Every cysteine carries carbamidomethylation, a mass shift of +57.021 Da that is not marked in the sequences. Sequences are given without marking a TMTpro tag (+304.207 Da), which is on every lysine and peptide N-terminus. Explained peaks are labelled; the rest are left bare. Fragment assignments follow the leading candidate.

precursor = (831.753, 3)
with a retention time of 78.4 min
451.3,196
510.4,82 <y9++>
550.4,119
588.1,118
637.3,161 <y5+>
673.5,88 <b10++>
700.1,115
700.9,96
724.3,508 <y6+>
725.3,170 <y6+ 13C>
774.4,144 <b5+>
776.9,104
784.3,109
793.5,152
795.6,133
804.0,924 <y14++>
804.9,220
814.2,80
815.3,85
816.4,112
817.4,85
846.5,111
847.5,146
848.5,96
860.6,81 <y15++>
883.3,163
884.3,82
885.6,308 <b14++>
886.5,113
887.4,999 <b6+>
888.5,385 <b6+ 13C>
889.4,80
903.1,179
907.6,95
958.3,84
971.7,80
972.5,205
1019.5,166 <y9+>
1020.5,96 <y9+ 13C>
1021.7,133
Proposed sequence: GSDPLLPSNCEPVVSPSMFR
Confidence: 90%
Chemical formula: C102[13C]7H174N26[15N]2O34S2
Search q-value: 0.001
From protein: mRNA (2'-O-methyladenosine-N(6)-)-methyltransferase (PCIF1, Q9H4Z3)
Species: Homo sapiens
Measured neutral mass: 2492.237 Da
Order taken from the database: G1-L5, P7-C10, P12-V14, P16-R20

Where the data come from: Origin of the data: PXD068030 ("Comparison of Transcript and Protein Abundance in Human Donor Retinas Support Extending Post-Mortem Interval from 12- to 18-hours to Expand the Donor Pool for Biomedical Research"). The sample was sourced from Homo sapiens. The study tested whether extending the post-mortem interval from 12 to 18 hours changes transcript and protein abundance in human donor retinas. Paired eyes from 7 donors were used: the right eye retina was preserved at 12 hours and the left eye at 18 hours. Proteins were measured by TMTpro 16-plex quantitative proteomics, with all samples in one multiplex split into high-pH fractions. Recorded for this sample: material: retina (macular punch inferior to fovea); mixed in multiplex: post-mortem interval 12 h and 18 h, 7 donors; fraction: high pH fraction 25% acetonitrile. The proteins underwent trypsin digestion. Acquired on Orbitrap Eclipse with CID. MS2 resolution: low (0.5 m/z tolerance).